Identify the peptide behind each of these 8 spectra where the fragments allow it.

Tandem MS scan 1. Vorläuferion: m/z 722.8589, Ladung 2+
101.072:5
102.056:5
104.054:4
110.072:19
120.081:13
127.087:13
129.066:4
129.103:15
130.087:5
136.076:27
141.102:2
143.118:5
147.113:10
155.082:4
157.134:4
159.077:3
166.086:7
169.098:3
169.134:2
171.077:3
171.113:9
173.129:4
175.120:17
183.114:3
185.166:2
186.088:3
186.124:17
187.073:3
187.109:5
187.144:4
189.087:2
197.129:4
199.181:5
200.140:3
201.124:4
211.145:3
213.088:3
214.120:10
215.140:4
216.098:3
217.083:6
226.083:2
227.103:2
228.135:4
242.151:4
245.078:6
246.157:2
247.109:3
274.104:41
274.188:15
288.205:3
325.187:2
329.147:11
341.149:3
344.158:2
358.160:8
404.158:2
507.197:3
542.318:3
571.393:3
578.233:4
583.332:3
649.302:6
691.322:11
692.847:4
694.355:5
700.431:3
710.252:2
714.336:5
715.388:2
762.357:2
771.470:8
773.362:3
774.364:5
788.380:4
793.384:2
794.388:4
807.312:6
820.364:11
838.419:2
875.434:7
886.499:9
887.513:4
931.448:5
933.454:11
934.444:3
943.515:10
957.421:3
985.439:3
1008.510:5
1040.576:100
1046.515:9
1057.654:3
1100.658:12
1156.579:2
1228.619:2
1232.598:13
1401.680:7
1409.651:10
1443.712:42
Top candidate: SEGMPGN(+0.98)AEAVILR 99%
Mods: deamidation on N7 | Calculated monoisotopic mass: 1443.7028 Da | Share of listed intensity explained: 30% | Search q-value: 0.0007 | Organism: Enterobacter cloacae
Fragment annotation: [(175.120, "y1"), (288.205, "y2"), (571.393, "y5"), (700.431, "y6"), (771.470, "y7"), (886.499, "y8"), (943.515, "y9"), (1040.576, "y10"), (1228.619, "y12"), (217.083, "b2"), (274.104, "b3"), (189.087, "a2"), (714.336, "prec-NH3++"), (102.056, "E immonium"), (104.054, "M immonium")]

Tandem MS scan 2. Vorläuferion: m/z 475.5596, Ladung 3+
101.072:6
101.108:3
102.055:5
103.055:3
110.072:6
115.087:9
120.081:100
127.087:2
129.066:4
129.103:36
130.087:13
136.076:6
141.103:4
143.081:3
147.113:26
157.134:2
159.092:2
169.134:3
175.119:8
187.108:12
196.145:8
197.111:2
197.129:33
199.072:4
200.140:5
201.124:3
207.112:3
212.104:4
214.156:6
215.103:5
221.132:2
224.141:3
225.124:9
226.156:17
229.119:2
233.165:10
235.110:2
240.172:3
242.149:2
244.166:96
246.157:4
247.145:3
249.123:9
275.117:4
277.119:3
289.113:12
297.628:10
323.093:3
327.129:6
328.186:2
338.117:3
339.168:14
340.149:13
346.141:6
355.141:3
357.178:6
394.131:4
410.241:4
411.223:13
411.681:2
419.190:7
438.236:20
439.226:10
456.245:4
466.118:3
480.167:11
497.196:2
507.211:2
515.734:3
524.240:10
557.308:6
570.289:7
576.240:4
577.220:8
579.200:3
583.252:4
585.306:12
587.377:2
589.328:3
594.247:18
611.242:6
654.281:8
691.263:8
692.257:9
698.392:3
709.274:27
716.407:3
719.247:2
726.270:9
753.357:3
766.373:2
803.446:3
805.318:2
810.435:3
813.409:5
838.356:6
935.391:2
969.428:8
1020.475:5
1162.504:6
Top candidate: QLDVFLDPNDPK plus an aluminium ion in place of three protons (+23.958 Da), site not determined 90%
Organism: Enterobacter cloacae
Fragment annotation: [(147.113, "y1"), (244.166, "y2"), (497.196, "y4"), (594.247, "y5"), (297.628, "y5++"), (709.274, "y6"), (355.141, "y6++"), (411.681, "y7++"), (969.428, "y8"), (242.149, "b2"), (357.178, "b3"), (456.245, "b4"), (129.103, "y1-H2O"), (130.087, "y1-NH3"), (226.156, "y2-H2O"), (480.167, "y4-NH3"), (576.240, "y5-H2O"), (577.220, "y5-NH3"), (289.113, "y5-NH3++"), (691.263, "y6-H2O"), (224.141, "b2-H2O"), (225.124, "b2-NH3"), (339.168, "b3-H2O"), (340.149, "b3-NH3"), (438.236, "b4-H2O"), (585.306, "b5-H2O"), (698.392, "b6-H2O"), (813.409, "b7-H2O"), (101.072, "a1"), (214.156, "a2"), (187.108, "internal DV-CO"), (201.124, "internal LD-CO"), (212.104, "internal PN"), (215.103, "internal DV"), (229.119, "internal LD"), (247.145, "internal VF"), (327.129, "internal DPN"), (328.186, "internal LDV"), (466.118, "internal DPND(+23.96)"), (101.108, "K immonium"), (120.081, "F immonium")]

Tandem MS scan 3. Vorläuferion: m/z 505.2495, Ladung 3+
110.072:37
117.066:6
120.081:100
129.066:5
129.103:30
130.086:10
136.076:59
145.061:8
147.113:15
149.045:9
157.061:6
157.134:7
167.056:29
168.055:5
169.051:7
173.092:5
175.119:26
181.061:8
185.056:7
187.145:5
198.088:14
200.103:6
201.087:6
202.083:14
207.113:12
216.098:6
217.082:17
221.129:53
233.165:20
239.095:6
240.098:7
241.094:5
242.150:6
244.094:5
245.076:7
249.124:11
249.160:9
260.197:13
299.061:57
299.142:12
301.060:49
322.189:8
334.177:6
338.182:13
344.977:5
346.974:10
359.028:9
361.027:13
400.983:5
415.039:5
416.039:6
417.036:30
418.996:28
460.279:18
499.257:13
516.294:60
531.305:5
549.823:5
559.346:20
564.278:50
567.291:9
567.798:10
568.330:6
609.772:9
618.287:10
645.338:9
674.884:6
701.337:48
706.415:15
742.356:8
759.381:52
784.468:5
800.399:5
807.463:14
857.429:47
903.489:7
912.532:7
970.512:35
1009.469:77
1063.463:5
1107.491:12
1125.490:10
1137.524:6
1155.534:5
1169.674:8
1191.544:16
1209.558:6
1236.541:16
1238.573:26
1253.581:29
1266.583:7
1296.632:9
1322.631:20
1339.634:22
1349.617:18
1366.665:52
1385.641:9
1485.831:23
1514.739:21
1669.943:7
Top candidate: GSAYYLGVHPEYR isolated at M+2 99%
Mods: none | Calculated monoisotopic mass: 1510.7205 Da | Share of listed intensity explained: 22% | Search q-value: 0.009
Fragment annotation: [(175.119, "y1"), (338.182, "y2"), (564.278, "y4"), (701.337, "y5"), (800.399, "y6"), (857.429, "y7"), (970.512, "y8"), (567.291, "y9++"), (1296.632, "y10"), (145.061, "b2"), (216.098, "b3"), (198.088, "b3-H2O"), (117.066, "a2"), (334.177, "internal YLG"), (110.072, "H immonium"), (136.076, "Y immonium"), (567.798, "y9++ iso1")]

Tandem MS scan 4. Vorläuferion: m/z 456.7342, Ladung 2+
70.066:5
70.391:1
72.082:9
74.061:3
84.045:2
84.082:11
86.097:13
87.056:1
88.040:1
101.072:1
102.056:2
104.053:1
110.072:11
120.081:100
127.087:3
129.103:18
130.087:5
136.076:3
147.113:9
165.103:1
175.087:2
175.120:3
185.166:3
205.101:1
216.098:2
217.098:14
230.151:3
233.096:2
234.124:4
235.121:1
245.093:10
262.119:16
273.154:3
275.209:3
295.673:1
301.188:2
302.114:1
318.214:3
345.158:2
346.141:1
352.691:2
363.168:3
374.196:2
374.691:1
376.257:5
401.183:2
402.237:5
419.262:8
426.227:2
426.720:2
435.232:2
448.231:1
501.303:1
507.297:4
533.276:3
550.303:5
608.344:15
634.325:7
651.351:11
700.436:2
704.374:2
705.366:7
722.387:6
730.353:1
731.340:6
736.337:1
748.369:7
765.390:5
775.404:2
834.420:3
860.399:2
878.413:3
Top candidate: FNTMTK(+43.01)K 90%
Mods: carbamylation on K6 | Calculated monoisotopic mass: 911.4535 Da | Share of listed intensity explained: 62% | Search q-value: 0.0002
Fragment annotation: [(147.113, "y1"), (318.214, "y2"), (419.262, "y3"), (550.303, "y4"), (651.351, "y5"), (765.390, "y6"), (262.119, "b2"), (363.168, "b3"), (129.103, "y1-H2O"), (130.087, "y1-NH3"), (301.188, "y2-NH3"), (402.237, "y3-NH3"), (533.276, "y4-NH3"), (634.325, "y5-NH3"), (748.369, "y6-NH3"), (374.196, "y6-H2O++"), (374.691, "y6-NH3++"), (245.093, "b2-NH3"), (345.158, "b3-H2O"), (346.141, "b3-NH3"), (234.124, "a2"), (205.101, "internal TM-CO"), (216.098, "internal NT"), (233.096, "internal TM"), (273.154, "internal TK(+43.01)"), (74.061, "T immonium"), (84.082, "K-NH3 immonium"), (87.056, "N immonium"), (104.053, "M immonium"), (120.081, "F immonium")]

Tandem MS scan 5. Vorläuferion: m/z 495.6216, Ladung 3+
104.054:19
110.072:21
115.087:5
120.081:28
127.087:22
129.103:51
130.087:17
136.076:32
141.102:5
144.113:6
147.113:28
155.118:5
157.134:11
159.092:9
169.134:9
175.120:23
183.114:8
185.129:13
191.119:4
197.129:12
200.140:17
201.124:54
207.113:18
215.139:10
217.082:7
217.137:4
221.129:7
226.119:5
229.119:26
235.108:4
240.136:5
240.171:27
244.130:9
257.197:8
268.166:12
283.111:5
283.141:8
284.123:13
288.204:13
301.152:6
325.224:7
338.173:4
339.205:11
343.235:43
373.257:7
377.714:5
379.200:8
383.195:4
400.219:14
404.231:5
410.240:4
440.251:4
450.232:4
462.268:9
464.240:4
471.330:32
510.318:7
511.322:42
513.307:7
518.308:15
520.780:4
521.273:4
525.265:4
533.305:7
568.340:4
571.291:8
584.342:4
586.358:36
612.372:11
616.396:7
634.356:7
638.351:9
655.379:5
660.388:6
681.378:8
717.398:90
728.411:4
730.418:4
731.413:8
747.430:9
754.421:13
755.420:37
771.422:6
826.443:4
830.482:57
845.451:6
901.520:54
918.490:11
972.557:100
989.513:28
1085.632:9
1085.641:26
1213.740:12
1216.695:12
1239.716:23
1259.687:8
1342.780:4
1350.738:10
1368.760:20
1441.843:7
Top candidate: VEK(+43.01)IAALMDKPVK 85%; alternatively (+43.01)-VEKIAALMDKPVK 5%
These differ only in where the modification sits.
Mods: carbamylation on K3 | Calculated monoisotopic mass: 1483.8432 Da | Share of listed intensity explained: 53%
Fragment annotation (first sequence): [(147.113, "y1"), (343.235, "y3"), (471.330, "y4"), (586.358, "y5"), (717.398, "y6"), (830.482, "y7"), (901.520, "y8"), (972.557, "y9"), (1085.641, "y10"), (229.119, "b2"), (400.219, "b3"), (513.307, "b4"), (584.342, "b5"), (655.379, "b6"), (129.103, "y1-H2O"), (130.087, "y1-NH3"), (325.224, "y3-H2O"), (1239.716, "y11-NH3"), (1368.760, "y12-NH3"), (383.195, "b3-NH3"), (638.351, "b6-NH3"), (201.124, "a2"), (157.134, "internal IA-CO"), (169.134, "internal PV-CO"), (185.129, "internal IA"), (197.129, "internal PV"), (244.130, "internal DK"), (283.141, "internal EK(+43.01)-H2O"), (301.152, "internal EK(+43.01)"), (440.251, "internal DKPV"), (104.054, "M immonium")]

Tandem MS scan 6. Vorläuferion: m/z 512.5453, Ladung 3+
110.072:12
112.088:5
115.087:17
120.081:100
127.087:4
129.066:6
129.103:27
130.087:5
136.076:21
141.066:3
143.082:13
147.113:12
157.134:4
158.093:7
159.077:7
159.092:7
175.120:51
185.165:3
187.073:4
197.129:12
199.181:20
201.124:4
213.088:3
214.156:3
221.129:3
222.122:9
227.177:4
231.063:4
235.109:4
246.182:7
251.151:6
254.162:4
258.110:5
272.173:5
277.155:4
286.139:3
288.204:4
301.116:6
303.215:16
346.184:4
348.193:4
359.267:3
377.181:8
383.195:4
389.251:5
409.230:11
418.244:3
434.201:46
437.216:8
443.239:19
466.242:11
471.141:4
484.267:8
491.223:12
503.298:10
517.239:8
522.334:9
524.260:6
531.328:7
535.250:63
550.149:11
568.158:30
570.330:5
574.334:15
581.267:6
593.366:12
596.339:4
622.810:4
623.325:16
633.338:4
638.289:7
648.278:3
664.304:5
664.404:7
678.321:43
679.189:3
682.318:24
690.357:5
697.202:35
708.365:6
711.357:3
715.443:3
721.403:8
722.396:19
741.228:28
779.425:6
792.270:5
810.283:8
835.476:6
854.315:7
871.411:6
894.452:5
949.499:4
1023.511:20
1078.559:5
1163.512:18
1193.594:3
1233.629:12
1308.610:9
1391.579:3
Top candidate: AADDTNELFTGSDR with an aluminium ion in place of three protons (+23.958 Da); the site is not settled 90%
Organism: Enterobacter cloacae
Fragment annotation: [(175.120, "y1"), (377.181, "y3"), (434.201, "y4"), (535.250, "y5"), (682.318, "y6"), (143.082, "b2"), (258.110, "b3"), (741.228, "b7"), (854.315, "b8"), (158.093, "y1-NH3"), (517.239, "y5-H2O"), (664.304, "y6-H2O"), (115.087, "a2"), (112.088, "R-NH3 immonium"), (120.081, "F immonium")]

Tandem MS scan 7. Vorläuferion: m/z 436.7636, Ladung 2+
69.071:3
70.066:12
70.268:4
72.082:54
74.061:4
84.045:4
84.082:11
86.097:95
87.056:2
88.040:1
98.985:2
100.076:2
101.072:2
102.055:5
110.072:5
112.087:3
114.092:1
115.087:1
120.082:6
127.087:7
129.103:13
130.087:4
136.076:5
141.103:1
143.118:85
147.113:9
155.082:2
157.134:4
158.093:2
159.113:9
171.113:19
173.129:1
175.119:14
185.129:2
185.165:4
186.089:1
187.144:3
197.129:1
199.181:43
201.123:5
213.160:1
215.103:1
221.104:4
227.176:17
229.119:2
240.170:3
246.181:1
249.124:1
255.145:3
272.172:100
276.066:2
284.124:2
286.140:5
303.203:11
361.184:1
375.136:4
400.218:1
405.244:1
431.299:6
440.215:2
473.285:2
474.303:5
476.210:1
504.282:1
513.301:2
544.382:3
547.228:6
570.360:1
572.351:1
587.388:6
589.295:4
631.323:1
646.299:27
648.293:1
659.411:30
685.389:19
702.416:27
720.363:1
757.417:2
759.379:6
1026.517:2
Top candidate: AVDIK(+43.01)GVK 90%
Mods: carbamylation on K5 | Calculated monoisotopic mass: 871.5127 Da | Share of listed intensity explained: 49% | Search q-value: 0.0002
Fragment annotation: [(147.113, "y1"), (246.181, "y2"), (303.203, "y3"), (474.303, "y4"), (587.388, "y5"), (702.416, "y6"), (171.113, "b2"), (286.140, "b3"), (129.103, "y1-H2O"), (130.087, "y1-NH3"), (570.360, "y5-NH3"), (685.389, "y6-NH3"), (143.118, "a2"), (201.123, "internal DI-CO"), (215.103, "internal VD"), (229.119, "internal DI"), (400.218, "internal DIK(+43.01)"), (72.082, "V immonium"), (84.082, "K-NH3 immonium"), (86.097, "L/I immonium"), (88.040, "D immonium")]

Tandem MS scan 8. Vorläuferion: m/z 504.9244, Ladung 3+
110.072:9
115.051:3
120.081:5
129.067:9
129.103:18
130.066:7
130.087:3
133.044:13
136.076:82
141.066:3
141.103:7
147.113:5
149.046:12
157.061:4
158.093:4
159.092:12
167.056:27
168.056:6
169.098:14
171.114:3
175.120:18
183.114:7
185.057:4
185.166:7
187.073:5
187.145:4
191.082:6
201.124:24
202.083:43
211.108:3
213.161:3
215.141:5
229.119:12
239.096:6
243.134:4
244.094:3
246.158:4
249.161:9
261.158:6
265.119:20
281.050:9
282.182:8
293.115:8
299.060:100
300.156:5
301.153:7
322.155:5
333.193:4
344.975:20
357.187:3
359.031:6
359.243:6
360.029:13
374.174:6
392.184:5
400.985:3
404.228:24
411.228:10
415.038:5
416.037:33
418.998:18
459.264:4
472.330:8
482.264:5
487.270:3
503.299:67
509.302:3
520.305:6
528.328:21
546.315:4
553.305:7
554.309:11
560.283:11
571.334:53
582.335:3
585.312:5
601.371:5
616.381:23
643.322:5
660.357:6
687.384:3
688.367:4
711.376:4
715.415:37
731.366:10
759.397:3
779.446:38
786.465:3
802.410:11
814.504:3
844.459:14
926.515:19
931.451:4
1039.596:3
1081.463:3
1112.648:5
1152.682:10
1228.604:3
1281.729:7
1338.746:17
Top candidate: SNVPALEAC(+57.02)PQK(+43.01)R 40%
Fragment annotation: [(175.120, "y1"), (571.334, "y4"), (731.366, "y5"), (802.410, "y6"), (931.451, "y7"), (202.083, "b2"), (301.153, "b3"), (582.335, "b6"), (711.376, "b7"), (158.093, "y1-NH3"), (554.309, "y4-NH3"), (185.057, "b2-NH3"), (133.044, "C(cam) immonium")]

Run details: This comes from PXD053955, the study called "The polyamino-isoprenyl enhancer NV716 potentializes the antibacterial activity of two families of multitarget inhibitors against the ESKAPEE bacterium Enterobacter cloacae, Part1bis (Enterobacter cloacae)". Sampled organism(s): Enterobacter cloacae. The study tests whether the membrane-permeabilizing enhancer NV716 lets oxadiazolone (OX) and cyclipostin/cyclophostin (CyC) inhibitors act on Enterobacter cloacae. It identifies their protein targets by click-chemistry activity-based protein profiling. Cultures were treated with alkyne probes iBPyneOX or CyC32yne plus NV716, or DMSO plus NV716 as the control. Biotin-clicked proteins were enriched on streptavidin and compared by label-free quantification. Enzyme used for proteolysis: trypsin. Acquisition instrument: Q Exactive Plus. Note that fragments of known charge are reported as if singly charged.